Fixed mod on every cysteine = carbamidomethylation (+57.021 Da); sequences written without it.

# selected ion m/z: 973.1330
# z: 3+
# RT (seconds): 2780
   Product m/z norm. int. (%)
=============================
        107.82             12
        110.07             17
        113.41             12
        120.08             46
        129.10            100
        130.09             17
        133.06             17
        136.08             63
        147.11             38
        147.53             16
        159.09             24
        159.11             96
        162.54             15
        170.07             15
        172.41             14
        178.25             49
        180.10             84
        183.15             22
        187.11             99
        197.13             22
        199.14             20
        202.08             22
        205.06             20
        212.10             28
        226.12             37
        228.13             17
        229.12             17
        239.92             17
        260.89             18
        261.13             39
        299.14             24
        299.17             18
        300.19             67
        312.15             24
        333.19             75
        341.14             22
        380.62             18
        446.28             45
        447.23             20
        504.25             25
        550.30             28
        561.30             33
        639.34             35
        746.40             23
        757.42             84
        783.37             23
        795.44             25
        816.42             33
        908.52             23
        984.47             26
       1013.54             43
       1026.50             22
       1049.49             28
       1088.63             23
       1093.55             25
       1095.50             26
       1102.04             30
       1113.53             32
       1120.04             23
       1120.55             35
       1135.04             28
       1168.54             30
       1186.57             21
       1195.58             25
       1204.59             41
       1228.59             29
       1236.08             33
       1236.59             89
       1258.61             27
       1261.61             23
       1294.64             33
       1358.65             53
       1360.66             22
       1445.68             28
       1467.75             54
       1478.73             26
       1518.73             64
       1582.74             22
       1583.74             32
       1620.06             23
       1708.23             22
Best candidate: SVLM(+15.99)GFGLESNAIHSPNENM(+15.99)PVDLWK
Chance of being right: 0.99
Modifications: oxidation on M4 and oxidation on M20
Formula: C128H197N33O41S2
Precursor error: -0.5 ppm
Matched intensity: 43%
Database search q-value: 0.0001
Measured neutral mass: 2916.377 Da
Marked peaks:
| m/z | ion |
|---|---|
| 110.07 | imm(H) |
| 120.08 | imm(F) |
| 129.10 | y1-H2O |
| 130.09 | y1-NH3 |
| 147.11 | y1 |
| 159.09 | imm(W) |
| 159.11 | a2 |
| 187.11 | b2 |
| 299.14 | int(SPN) |
| 299.17 | int(NAI) |
| 300.19 | b3 |
| 312.15 | int(PVD) |
| 333.19 | y2 |
| 341.14 | int(PNE) |
| 446.28 | y3 |
| 447.23 | b4 |
| 504.25 | b5 |
| 561.30 | y4 |
| 757.42 | y6 |
| 984.47 | y17++ |
| 1236.08 | y22++ |
| 1294.64 | y11-CH4SO |
| 1358.65 | y11 |
| 1445.68 | y12 |
| 1518.73 | y13-CH4SO |
| 1582.74 | y13 |
| 1583.74 | y13 isotope |

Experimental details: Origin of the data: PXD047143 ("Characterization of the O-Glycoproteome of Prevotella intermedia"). The material is from Prevotella intermedia ATCC 25611 = DSM 20706. Experimental condition: strain: ATCC 25611. Proteins were subjected to digestion with trypsin. Spectrometer: Orbitrap Fusion Lumos.